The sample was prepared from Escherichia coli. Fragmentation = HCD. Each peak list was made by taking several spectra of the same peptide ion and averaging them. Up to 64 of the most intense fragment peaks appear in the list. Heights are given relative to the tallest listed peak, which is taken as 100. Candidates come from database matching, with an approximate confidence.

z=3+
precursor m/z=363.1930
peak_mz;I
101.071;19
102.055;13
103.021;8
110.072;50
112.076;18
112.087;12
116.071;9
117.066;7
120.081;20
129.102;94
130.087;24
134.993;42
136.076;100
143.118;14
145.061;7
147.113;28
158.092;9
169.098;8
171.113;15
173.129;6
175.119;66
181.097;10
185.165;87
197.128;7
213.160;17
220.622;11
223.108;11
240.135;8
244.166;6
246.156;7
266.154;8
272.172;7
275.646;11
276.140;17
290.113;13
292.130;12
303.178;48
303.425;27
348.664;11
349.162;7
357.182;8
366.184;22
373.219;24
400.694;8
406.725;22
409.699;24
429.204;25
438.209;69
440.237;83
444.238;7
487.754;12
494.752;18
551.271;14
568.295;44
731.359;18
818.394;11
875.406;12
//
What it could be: {"VLGSYQHGAR": 0.99}
Elemental formula: C47H74N16O14; Source protein: Elongation factor Ts (tsf, P0A6P1); Species: Escherichia coli
Marked peaks: 101.071 imm(Q) | 110.072 imm(H) | 112.087 imm(R-17) | 117.066 int GS-28 | 136.076 imm(Y) | 143.118 int LG-28 | 145.061 int GS | 158.092 y1-17 | 171.113 int LG | 175.119 y1 | 185.165 a2 | 213.160 b2 | 220.622 y4(2+) | 246.156 y2 | 276.140 y5-17(2+) | 292.130 int YQ | 303.178 y3 | 366.184 y6(2+) | 400.694 y7-18(2+) | 409.699 y7(2+) | 429.204 y8-18(2+) | 438.209 y8(2+) | 440.237 y4 | 494.752 y9(2+) | 551.271 y5-17 | 568.295 y5 | 731.359 y6 | 818.394 y7 | 875.406 y8